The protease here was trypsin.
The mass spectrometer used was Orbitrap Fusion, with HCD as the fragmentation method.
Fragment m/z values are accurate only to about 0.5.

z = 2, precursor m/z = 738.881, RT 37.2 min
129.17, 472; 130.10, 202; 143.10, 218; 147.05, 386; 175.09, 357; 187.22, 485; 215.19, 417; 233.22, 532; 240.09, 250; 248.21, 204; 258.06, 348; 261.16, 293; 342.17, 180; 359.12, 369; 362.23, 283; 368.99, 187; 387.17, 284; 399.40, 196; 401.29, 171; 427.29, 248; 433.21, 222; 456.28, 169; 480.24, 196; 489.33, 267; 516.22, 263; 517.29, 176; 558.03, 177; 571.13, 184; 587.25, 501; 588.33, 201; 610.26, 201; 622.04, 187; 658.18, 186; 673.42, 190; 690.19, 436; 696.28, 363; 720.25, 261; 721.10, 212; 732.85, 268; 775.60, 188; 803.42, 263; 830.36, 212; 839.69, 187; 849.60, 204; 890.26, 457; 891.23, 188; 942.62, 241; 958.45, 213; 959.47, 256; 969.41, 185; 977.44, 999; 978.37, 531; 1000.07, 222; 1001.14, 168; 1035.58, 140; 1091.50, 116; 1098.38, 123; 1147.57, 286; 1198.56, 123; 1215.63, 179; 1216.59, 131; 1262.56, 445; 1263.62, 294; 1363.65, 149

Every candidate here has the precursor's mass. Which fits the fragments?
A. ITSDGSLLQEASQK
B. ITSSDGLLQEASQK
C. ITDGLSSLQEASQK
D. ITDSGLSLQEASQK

Choose C, ITDGLSSLQEASQK.

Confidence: 0.99
Ions assigned: y9 at 977.44 | y9 isotope at 978.37 | b6 at 587.25 | a2 at 187.22 | y8 at 890.26 | y12 at 1262.56 | y6 at 690.19 | b2 at 215.19 | y1 at 147.05 | a4 at 359.12 | y2-NH3 at 258.06 | y12 isotope at 1263.62 | y11 at 1147.57 | b4 at 387.17 | y3 at 362.23 | y9++ at 489.33 | y7 at 803.42 | y9-H2O at 959.47 | y4 at 433.21 | b6 isotope at 588.33 | y8 isotope at 891.23 | y13 at 1363.65